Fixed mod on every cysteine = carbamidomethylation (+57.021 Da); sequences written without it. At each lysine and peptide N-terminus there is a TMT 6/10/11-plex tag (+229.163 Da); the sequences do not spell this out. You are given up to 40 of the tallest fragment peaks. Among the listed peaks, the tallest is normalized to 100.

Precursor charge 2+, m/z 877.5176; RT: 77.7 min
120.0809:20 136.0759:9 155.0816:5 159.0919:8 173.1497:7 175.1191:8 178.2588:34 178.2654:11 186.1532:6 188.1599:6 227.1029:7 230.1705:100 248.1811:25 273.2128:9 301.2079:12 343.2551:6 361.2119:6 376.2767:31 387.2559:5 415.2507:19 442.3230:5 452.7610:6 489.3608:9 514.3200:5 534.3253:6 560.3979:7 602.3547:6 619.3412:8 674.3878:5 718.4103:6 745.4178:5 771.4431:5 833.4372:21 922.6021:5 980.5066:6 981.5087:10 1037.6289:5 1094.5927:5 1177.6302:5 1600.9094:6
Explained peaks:
- y1 +K, 376.2767
- y2 +L, 489.3608
- y3 +A, 560.3979
- b1 +A, 301.2079
- b2 +N, 415.2507
- b4 +FG, 619.3412
- b5 +V, 718.4103
- b6 +D, 833.4372
- b7 +F, 980.5066
- a1, 273.2128
- a2, 387.2559
- a3, 534.3253
- imm(F), 120.0809
- cleaved tag, 230.1705
Proposed sequence: ANFGVDFLTALK (0.99)
Chemical formula: C77[13C]8H134N16[15N]2O21 | Bonds covered: 9 of 11 | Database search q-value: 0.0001 | Taxon: Cricetulus griseus | Order not shown by the fragments: F3-G4, L8-T9

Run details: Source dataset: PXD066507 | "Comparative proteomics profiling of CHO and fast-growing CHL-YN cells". Sampled organism(s): Cricetulus griseus. RIPA lysis, DTT/iodoacetamide, SP3 cleanup, on-bead trypsin digestion, TMT10plex labelling, pooling, basic reversed-phase fractionation into 24 fractions; nanoLC C18 90 min gradient, Orbitrap Fusion Lumos, data-dependent top-15 HCD MS2. The sample: tmt channels: CHO-K1-IgG cells, CHL-YN-IgG cells, lung tissue (triplicates); fraction: 24. Digestion protease: trypsin. The mass spectrometer used was Orbitrap Fusion Lumos, with HCD as the fragmentation method.